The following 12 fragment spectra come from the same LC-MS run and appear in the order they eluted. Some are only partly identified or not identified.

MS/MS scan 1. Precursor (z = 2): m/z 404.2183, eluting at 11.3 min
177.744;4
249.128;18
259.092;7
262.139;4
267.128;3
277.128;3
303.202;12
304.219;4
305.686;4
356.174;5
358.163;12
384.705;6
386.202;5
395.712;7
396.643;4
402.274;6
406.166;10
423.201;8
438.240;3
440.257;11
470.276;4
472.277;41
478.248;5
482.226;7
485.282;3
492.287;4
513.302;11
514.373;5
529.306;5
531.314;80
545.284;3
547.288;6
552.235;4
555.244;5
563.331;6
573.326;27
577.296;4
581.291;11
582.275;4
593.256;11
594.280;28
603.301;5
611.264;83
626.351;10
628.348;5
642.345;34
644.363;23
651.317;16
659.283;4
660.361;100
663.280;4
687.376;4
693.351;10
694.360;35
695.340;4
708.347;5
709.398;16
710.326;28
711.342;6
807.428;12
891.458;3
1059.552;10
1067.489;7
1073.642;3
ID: FEQ(deam)VVGK
Estimated probability: 0.95
Other contenders: none in contention
Precursor error: +5.7 ppm
Assignments:
y6+	660.361
y5+	531.314
y6-H2O+	642.345
a2+	249.128
p+	807.428
int(EQ(deam)V)	358.163
y3+	303.202
b3+	406.166
p-NH3++	395.712
y4+	402.274

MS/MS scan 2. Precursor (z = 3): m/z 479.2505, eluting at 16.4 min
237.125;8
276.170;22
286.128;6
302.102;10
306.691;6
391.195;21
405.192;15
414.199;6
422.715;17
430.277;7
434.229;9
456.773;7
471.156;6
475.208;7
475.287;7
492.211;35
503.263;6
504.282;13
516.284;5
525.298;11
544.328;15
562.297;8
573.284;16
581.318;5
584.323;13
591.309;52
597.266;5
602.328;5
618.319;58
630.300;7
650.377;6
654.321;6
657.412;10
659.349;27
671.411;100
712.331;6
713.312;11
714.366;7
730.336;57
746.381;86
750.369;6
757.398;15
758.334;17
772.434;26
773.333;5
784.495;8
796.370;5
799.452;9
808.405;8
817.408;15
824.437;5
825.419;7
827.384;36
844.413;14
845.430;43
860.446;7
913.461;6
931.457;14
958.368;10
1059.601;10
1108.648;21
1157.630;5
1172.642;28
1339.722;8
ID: GKEYLPENLDTR selected as M+1
Estimated probability: 0.80
Other contenders: none in contention
Assignments:
y5+	618.319
y6-NH3+	730.336
b5+	591.309
y7-NH3+	827.384
y2+	276.170
y3+	391.195
y7++	422.715
b7+	817.408
b8+	931.457
y7+	844.413
y4+	504.282
y7-NH3++	414.199

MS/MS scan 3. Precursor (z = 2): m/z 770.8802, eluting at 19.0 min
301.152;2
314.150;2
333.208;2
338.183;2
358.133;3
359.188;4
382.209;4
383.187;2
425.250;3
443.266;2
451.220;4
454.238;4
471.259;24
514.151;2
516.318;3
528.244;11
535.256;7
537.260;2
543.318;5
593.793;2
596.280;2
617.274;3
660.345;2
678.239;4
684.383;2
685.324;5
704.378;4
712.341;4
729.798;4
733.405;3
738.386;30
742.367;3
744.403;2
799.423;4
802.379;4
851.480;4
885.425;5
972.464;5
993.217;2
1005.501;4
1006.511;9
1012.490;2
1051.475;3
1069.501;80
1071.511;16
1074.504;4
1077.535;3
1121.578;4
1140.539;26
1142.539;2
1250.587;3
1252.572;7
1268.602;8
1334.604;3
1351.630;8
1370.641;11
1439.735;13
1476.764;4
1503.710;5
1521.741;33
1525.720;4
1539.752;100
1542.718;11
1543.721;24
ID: VATQAPSM(ox)PLGLHSD selected as M+1
Estimated probability: 0.99
Other contenders: none in contention
Assignments:
p+	1539.752
y10+	1069.501
y7+	738.386
y11+	1140.539
b5+	471.259
y5+	528.244
y10-CH4SO+ isotope	1006.511
y13-H2O+	1351.630
y12+	1268.602
y10++	535.256
y9+	972.464
y8+	885.425
y13++	685.324
y10-CH4SO+	1005.501
b8+	802.379
b5-NH3+	454.238
b4-H2O+	382.209
y14-NH3++	712.341
y3+	358.133
y12-H2O+	1250.587
int(ATQ)	301.152
b13++	660.345
a5+	443.266
int(LHS)	338.183

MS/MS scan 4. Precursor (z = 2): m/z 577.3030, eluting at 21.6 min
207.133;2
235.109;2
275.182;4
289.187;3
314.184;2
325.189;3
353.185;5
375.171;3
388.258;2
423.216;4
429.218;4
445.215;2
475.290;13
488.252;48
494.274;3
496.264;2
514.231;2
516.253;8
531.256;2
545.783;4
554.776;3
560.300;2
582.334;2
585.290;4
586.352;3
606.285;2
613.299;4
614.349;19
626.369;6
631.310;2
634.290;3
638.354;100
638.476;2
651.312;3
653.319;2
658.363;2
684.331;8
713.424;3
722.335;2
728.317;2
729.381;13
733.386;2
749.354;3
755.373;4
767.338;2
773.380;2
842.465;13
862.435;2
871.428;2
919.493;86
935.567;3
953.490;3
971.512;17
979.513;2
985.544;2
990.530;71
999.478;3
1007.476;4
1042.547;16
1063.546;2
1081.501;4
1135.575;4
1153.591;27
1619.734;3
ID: YAN(-nh3)ALYSVAAK
Estimated probability: 0.70
Other contenders: none in contention
Assignments:
y6+	638.354
y9+	919.493
y10+	990.530
a5+	488.252
p+	1153.591
y5+	475.290
b5+	516.253
int(AN(-nh3)AL)	353.185
y3+	289.187
y4+	388.258
b2+	235.109

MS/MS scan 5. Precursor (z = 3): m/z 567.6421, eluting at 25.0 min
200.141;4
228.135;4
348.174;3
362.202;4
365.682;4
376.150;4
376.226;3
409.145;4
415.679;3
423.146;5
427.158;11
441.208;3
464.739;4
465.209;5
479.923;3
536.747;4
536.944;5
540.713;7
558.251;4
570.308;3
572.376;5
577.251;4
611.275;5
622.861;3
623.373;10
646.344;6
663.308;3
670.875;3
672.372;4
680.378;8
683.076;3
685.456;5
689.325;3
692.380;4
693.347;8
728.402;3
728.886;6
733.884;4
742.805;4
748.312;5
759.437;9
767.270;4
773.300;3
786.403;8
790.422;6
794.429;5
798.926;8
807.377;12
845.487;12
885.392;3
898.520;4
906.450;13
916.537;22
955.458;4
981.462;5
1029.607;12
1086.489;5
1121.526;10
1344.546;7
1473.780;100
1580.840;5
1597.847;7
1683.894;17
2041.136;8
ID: NIDGGNTLAC(cam)LSPIKK
Estimated probability: 0.90
Other contenders: none in contention
Precursor error: +6.9 ppm
Assignments:
y14+	1473.780
y8+	916.537
y9+	1029.607
y7+	845.487
y14-NH3++	728.886
y6+	685.456
y5+	572.376
a2+	200.141
y8-H2O+	898.520
b2+	228.135
y11++	622.861
y13-H2O++	670.875

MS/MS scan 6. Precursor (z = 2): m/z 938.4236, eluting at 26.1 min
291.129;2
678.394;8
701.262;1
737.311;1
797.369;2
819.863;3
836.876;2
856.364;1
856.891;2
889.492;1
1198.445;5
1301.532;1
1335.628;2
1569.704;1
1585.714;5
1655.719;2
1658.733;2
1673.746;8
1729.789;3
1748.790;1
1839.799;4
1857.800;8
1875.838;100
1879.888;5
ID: SLNLHIPNNGDC(cam)SYSGQ
Estimated probability: 0.90
Other contenders: none in contention
Precursor error: +5.8 ppm
Assignments:
p+	1875.838
b6+	678.394
b14+	1585.714
y11+	1198.445
b16+	1729.789
b12+	1335.628
b15-NH3+	1655.719
y3+	291.129
b15++	836.876
y6+	701.262
b8+	889.492

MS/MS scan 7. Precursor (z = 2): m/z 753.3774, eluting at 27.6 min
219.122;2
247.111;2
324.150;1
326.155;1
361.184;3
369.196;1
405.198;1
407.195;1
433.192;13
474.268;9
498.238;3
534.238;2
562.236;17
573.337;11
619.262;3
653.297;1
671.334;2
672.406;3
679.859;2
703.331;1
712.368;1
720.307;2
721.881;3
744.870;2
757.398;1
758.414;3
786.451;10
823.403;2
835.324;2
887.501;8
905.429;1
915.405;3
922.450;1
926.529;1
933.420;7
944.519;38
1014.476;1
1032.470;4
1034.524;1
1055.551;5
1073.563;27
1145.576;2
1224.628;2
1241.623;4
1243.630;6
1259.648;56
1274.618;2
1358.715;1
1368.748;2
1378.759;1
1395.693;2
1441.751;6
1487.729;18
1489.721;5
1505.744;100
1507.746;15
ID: M(ox)VWEGTNVVLEGR
Estimated probability: 0.99
Other contenders: none in contention
Precursor error: +3.9 ppm
Assignments:
p+	1505.744
y11+	1259.648
y9+	944.519
y10+	1073.563
b4+	562.236
b3+	433.192
y5+	573.337
y7+	786.451
y4+	474.268
y8+	887.501
b8+	933.420
y10-H2O+	1055.551
y11-H2O+	1241.623
y6+	672.406
y3+	361.184
b8-H2O+	915.405
b5+	619.262
b4-CH4SO+	498.238
p-NH3++	744.870
a4+	534.238
b10+	1145.576
b6+	720.307
b2+	247.111
y12++	679.859
b11+	1274.618
a8+	905.429
b9-H2O+	1014.476
a3+	405.198
y12+	1358.715
b3-CH4SO+	369.196

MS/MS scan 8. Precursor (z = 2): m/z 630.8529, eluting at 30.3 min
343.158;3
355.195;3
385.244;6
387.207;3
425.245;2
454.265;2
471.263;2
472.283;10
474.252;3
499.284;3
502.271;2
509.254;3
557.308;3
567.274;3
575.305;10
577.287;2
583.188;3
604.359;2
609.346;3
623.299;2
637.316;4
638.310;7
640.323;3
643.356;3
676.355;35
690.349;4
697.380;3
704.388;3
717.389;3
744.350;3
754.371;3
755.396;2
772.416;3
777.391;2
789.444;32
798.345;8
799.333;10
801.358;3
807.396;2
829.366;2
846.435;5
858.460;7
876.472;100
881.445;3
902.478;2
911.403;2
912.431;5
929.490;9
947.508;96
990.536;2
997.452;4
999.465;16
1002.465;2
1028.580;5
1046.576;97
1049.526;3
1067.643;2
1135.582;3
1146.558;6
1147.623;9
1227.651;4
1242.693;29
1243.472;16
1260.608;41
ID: LTVASLTELN(deam)AK
Estimated probability: 0.90
Other contenders: none in contention
Precursor error: -4.8 ppm
Assignments:
y8+	876.472
y10+	1046.576
y9+	947.508
y6+	676.355
y7+	789.444
y5+	575.305
b5+	472.283
y11+	1147.623
y9-H2O+	929.490
y8-H2O+	858.460
b4+	385.244
y7-NH3+	772.416
y9++	474.252
b5-H2O+	454.265

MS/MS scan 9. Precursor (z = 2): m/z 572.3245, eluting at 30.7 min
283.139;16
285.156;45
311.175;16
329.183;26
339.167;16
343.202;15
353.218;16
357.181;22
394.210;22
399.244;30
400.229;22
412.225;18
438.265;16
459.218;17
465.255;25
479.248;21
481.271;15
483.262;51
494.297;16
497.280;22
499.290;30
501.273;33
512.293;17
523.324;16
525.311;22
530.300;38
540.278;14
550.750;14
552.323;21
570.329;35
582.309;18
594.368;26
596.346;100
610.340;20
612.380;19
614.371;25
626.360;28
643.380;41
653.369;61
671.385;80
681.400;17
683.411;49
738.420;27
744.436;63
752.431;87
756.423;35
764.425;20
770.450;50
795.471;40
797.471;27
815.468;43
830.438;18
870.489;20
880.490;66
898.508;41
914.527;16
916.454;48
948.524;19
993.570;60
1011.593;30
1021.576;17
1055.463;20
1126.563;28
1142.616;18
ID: AASVATIGVQLN
Estimated probability: 0.99
Other contenders: none in contention
Precursor error: +4.3 ppm
Assignments:
b7-H2O+	596.346
b9-H2O+	752.431
b8+	671.385
b10-H2O+	880.490
y7+	744.436
b8-H2O+	653.369
b11-H2O+	993.570
b6-H2O+	483.262
b9+	770.450
int(GVQ)	285.156
y8+	815.468
b10+	898.508
y6+	643.380
y5+	530.300
b6+	501.273
b11+	1011.593
y6-NH3+	626.360
y8-H2O+	797.471
b4+	329.183
b5+	400.229
y3-NH3+	357.181
y9+	914.527
b4-H2O+	311.175
int(ATIG)	343.202

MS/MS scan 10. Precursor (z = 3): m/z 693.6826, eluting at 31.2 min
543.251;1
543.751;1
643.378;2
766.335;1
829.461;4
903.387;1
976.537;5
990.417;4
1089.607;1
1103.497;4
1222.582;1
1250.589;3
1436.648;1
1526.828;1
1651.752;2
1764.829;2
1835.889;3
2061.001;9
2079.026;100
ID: FN(-nh3)GGGHVNHSIFWTNLAPK
Estimated probability: 0.55
Other contenders: FNGGGHVN(-nh3)HSIFWTNLAPK (prob. 0.15)
The site of the modification is ambiguous.
Assignments, taking the likeliest candidate:
p+	2079.026
y8+	976.537
b11+	1103.497
y7+	829.461
b10+	990.417
b17+	1835.889
b12+	1250.589
y6+	643.378
b15+	1651.752
b16+	1764.829
a12+	1222.582
b8+	766.335
b11-NH3++	543.751
b9+	903.387
y13+	1526.828
b13+	1436.648
y9+	1089.607
b11-H2O++	543.251

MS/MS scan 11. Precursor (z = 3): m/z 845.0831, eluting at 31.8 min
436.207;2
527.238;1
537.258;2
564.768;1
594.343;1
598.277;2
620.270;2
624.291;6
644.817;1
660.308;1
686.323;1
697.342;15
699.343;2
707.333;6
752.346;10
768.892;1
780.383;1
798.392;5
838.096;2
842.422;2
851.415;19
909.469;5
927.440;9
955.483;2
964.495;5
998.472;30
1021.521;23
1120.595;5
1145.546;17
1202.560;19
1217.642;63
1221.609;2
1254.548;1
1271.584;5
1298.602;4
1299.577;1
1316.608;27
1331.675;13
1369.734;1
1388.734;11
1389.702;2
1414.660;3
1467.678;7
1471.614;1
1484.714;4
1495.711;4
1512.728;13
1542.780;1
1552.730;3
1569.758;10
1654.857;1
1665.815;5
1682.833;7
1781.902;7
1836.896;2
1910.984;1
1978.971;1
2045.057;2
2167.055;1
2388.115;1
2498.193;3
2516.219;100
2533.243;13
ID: HQNFAVTEAFGNPVGIVQSTSSDK
Estimated probability: 0.99
Other contenders: none in contention
Precursor error: +1.2 ppm
Assignments:
y12+	1217.642
b9+	998.472
b12+	1316.608
y10+	1021.521
y8+	851.415
b11+	1202.560
b10+	1145.546
b6+	697.342
b14+	1512.728
y13+	1331.675
p+	2533.243
y7+	752.346
b15+	1569.758
b8+	927.440
b16+	1682.833
b17+	1781.902
y6+	624.291
b13++	707.333
y11+	1120.595
b16-NH3+	1665.815
b7+	798.392
y9+	964.495
b14-NH3+	1495.711
b12-H2O+	1298.602
b15-NH3+	1552.730
b5+	598.277
y18+	1836.896
y4+	436.207
b18++	955.483
y5+	537.258
b7-H2O+	780.383
b21-H2O+	2167.055
b10-NH3++	564.768
b19-H2O+	1978.971
b12-NH3+	1299.577
b4+	527.238

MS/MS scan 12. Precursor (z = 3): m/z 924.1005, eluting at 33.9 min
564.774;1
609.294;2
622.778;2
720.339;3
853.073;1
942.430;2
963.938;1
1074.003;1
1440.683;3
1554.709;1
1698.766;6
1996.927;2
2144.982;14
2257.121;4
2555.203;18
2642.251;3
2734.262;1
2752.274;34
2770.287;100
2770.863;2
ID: QSPAEIFADLGSDPVN(deam)GMTQHDVQGR
Estimated probability: 0.75
Other contenders: none in contention
Assignments:
p+	2770.287
y24+	2555.203
y20+	2144.982
y16+	1698.766
y13++	720.339
y25+	2642.251
b9-NH3+	942.430
b6-NH3+	609.294
y14+	1554.709
y10++	564.774
y18++	963.938

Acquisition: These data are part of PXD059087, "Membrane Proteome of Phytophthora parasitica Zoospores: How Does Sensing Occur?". The origin of the sample is Phytophthora nicotianae. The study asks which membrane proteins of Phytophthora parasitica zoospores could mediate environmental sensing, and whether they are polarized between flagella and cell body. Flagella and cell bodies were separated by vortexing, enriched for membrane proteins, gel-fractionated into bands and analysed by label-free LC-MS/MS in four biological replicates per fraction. Sample conditions: material: zoospore flagella membrane fraction; time: zoospore stage; medium: V8 liquid medium, then 2% water agar for 7 days, zoospores released in water; extract: membrane-enriched (Mem-PER), SDS-PAGE gel band in-gel tryptic digest. Protein cleavage by trypsin. MS/MS acquired on timsTOF Pro.